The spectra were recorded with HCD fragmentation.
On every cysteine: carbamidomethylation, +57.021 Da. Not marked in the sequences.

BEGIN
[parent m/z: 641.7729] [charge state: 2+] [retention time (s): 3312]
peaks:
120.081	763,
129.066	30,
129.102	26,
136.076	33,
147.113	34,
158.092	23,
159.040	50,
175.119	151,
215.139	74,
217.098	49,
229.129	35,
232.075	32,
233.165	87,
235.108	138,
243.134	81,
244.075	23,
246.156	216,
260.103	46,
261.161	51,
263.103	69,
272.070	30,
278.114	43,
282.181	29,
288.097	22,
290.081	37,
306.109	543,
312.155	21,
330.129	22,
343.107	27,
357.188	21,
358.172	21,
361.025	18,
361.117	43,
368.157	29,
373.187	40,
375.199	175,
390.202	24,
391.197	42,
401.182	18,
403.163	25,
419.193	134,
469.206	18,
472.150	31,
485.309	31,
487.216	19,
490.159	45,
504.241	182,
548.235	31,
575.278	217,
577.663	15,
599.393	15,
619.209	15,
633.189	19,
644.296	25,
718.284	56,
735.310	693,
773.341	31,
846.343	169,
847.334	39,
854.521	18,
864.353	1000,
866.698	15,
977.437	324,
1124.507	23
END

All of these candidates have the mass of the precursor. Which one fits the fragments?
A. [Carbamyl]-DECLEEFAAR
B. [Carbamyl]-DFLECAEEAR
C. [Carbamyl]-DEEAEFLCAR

Answer: B, [Carbamyl]-DFLECAEEAR. Match counts for b and y ions: 4 for A, 14 for B and 4 for C.

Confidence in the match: 0.99
Labelled peaks: {"imm. F": 120.081, "y1-NH3": 158.092, "b1": 159.040, "y1": 175.119, "LE-CO internal": 215.139, "y2-NH3": 229.129, "CA internal": 232.075, "FL-CO internal": 233.165, "LE internal": 243.134, "y2": 246.156, "FL internal": 261.161, "EC-H2O internal": 272.070, "a2": 278.114, "b2-H2O": 288.097, "EC internal": 290.081, "b2": 306.109, "AEE internal": 330.129, "ECA-H2O internal": 343.107, "y3-H2O": 357.188, "y3-NH3": 358.172, "ECA internal": 361.117, "y6^2+": 368.157, "y3": 375.199, "FLE internal": 390.202, "a3": 391.197, "b3-H2O": 401.182, "LEC internal": 403.163, "b3": 419.193, "y4-NH3": 487.216, "ECAE internal": 490.159, "y4": 504.241, "b4": 548.235, "y5": 575.278, "y6-NH3": 718.284, "y6": 735.310, "y7-H2O": 846.343, "y7-NH3": 847.334, "y7": 864.353, "y8": 977.437, "y9": 1124.507}